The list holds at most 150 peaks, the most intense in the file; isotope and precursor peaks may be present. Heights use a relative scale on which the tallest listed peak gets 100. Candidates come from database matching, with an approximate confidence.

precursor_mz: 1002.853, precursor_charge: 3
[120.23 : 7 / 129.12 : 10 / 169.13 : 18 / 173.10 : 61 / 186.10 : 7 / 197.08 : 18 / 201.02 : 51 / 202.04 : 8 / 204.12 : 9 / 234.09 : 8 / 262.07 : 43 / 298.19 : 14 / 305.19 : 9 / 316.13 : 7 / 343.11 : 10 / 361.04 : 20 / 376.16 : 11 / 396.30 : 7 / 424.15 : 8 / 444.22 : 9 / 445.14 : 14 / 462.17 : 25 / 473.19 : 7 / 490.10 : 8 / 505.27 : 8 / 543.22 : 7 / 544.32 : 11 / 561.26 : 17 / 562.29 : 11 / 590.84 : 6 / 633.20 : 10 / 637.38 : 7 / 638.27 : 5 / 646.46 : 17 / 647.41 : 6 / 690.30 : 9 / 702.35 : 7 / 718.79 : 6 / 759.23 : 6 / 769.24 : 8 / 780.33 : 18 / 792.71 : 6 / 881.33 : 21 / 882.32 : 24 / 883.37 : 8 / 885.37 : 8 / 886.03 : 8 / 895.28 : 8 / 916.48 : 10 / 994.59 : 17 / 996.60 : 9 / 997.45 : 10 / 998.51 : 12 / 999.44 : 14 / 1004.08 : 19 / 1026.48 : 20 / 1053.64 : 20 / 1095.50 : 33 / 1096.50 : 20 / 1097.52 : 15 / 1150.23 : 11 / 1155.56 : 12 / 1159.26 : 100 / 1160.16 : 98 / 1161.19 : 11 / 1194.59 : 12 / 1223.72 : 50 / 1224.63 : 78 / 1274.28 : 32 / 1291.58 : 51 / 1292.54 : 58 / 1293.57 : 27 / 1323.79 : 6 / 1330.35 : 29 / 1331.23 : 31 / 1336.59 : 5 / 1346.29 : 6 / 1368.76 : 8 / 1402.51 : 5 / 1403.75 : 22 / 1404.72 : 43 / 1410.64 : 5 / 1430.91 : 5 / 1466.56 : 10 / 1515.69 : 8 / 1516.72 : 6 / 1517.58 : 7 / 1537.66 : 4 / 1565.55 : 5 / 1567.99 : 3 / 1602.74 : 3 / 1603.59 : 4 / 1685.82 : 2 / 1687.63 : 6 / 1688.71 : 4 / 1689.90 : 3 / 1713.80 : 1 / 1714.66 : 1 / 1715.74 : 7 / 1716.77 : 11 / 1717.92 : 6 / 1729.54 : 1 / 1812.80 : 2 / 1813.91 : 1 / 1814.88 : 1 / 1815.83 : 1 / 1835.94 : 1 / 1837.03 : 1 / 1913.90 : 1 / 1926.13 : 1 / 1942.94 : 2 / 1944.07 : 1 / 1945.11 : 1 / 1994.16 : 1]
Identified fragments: 204.12 = y2, 305.19 = y3, 376.16 = y4, 505.27 = y5, 633.20 = y6, 780.33 = y7, 881.33 = y8, 994.59 = y9, 1095.50 = y10, 1194.59 = y11, 1291.58 = y12, 646.46 = y12++, 1404.72 = y13, 996.60 = y19++, 1159.26 = y22++, 1223.72 = y23++, 1330.35 = y25++, 1403.75 = y26++, 201.02 = b2, 462.17 = b4, 561.26 = b5, 690.30 = b6, 1515.69 = b14, 1602.74 = b15, 1715.74 = b16, 1812.80 = b17, 1430.91 = b27++, 129.12 = y1-H2O, 186.10 = y2-H2O, 1716.77 = y17-H2O, 1150.23 = y22-H2O++, 444.22 = b4-H2O, 445.14 = b4-NH3, 543.22 = b5-H2O, 769.24 = b7-H2O, 885.37 = b8-NH3, 997.45 = b9-H2O, 792.71 = b15-H2O++, 173.10 = a2, 1096.50 = y10 13C, 1516.72 = b14 13C, 1603.59 = b15 13C, 1717.92 = y17-H2O 13C, 1813.91 = b17 13C
Peptide matches:
- TVFNVEPDLTREGGSIPVTLTFQEATGK | 99%
PTMs: none; Molecular formula: C133H212N34O45; Monoisotopic mass: 3005.5346 Da; Share of listed intensity explained: 48%; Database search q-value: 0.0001

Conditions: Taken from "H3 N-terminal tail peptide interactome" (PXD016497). Species of origin: Xenopus laevis. The sample: material: egg extract; extract: biotinylated H3.3 N-terminal tail peptide pull-down, streptavidin beads. Proteins were subjected to digestion with trypsin. Mass spectrometer: Orbitrap Fusion. Fragmentation method: HCD. Fragments were measured at unit resolution, so match them within 0.5 m/z.